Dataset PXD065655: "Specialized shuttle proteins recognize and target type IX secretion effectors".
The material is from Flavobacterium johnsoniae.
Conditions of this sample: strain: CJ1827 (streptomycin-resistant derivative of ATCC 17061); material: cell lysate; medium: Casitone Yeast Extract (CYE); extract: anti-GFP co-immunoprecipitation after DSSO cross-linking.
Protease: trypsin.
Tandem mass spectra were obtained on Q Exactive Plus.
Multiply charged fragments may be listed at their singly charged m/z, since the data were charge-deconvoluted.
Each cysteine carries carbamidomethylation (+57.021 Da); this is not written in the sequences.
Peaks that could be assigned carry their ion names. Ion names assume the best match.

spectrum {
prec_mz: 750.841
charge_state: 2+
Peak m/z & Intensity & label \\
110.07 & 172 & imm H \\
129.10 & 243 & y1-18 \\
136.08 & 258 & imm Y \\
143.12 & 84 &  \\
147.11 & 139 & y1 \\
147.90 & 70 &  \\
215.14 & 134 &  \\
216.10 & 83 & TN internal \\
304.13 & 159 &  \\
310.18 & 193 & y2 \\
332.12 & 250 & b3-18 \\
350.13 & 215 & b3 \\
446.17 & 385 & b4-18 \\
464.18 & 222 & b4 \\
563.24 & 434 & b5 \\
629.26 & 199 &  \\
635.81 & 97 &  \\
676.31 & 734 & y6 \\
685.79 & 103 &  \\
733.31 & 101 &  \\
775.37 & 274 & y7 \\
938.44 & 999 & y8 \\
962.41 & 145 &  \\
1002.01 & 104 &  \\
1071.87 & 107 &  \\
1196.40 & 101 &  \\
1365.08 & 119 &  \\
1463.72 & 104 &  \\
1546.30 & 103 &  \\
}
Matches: {"(+27.99)-YGTNVYVGHGDYK": "90%"}
Modified residues: formylation on the N-terminus
Backbone bonds with an ion: 7 of 12
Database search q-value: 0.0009
Source protein: Uncharacterized lipoprotein YddW, UPF0748 family (SAMN05444388_102369, A0A1M5J3A6)
Organism: Flavobacterium johnsoniae
Precursor neutral mass: 1499.667 Da